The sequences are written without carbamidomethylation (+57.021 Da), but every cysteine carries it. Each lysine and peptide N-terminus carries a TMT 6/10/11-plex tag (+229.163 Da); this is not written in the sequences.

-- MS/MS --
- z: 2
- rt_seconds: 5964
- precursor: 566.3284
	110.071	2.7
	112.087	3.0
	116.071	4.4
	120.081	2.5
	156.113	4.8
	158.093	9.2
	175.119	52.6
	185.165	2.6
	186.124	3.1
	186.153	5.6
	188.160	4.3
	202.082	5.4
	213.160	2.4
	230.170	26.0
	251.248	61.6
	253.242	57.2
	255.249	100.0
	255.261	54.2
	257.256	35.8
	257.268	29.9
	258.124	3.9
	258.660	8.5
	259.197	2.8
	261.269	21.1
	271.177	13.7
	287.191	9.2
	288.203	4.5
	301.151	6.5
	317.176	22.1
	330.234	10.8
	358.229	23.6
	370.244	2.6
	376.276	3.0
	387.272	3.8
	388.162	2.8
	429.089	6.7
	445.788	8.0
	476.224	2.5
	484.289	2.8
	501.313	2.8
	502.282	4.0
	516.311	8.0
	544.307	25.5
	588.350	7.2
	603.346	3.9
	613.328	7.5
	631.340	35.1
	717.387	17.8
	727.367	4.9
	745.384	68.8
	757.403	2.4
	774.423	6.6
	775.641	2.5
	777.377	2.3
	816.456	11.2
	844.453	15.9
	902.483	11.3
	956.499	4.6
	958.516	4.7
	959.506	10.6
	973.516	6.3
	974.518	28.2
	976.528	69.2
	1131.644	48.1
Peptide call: GAWSNVLR (weak, 60%); or GAWSNVIR (very weak, 35%)
Measured neutral mass: 1130.642 Da
Marked peaks (first sequence): 175.119 = y1, 288.203 = y2, 387.272 = y3, 501.313 = y4, 588.350 = y5, 774.423 = y6, 287.191 = b1, 358.229 = b2, 544.307 = b3, 631.340 = b4, 745.384 = b5, 844.453 = b6, 158.093 = y1-NH3, 271.177 = y2-NH3, 370.244 = y3-NH3, 484.289 = y4-NH3, 757.403 = y6-NH3, 613.328 = b4-H2O, 727.367 = b5-H2O, 259.197 = a1, 330.234 = a2, 516.311 = a3, 603.346 = a4, 717.387 = a5, 816.456 = a6, 1131.644 = precursor, 301.151 = internal SNV, 388.162 = internal WSN, 112.087 = imm(R-NH3), 230.170 = tag ion

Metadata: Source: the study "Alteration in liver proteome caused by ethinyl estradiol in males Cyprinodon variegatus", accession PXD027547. The sample was taken from Cyprinodon variegatus. Experimental condition: run type: fraction series; material: liver; sex: male; TMT mix: 5 ethinyl estradiol 100 ng/L pools and 5 solvent control (DMSO) pools; time: 7 days exposure. Digestion enzyme: trypsin. The instrument used was LTQ Orbitrap Elite.